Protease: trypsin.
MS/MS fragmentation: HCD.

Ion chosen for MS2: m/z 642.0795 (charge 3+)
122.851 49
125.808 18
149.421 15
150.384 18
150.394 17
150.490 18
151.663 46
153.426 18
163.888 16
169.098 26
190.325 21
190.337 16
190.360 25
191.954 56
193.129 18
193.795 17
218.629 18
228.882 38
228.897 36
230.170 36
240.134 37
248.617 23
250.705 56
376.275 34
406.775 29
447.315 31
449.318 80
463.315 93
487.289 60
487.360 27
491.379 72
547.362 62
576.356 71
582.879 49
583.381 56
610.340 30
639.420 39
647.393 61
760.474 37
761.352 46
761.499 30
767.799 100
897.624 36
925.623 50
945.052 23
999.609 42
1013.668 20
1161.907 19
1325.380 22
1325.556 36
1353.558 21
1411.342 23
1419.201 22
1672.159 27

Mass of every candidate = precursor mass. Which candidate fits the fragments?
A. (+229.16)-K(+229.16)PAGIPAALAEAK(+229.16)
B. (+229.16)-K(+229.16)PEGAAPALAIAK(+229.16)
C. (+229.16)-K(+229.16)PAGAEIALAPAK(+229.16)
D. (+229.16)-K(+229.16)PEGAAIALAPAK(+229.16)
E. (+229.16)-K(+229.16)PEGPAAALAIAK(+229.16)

Result: A, (+229.16)-K(+229.16)PAGIPAALAEAK(+229.16). Matching the b and y ions to the spectrum gives 12 for A, 3 for B, 3 for C, 2 for D and 3 for E.

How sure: firm
Matched peaks:
ion	m/z
whole tag	230.170
int PAA	240.134
y(1)	376.275
b(4)++	406.775
y(2)	447.315
b(5)++	463.315
b(7)++	547.362
y(3)	576.356
b(8)++	582.879
b(8)++ M+1	583.381
b(9)++	639.420
y(4)	647.393
y(5)	760.474
a(5)	897.624
b(5)	925.623
y(8)	999.609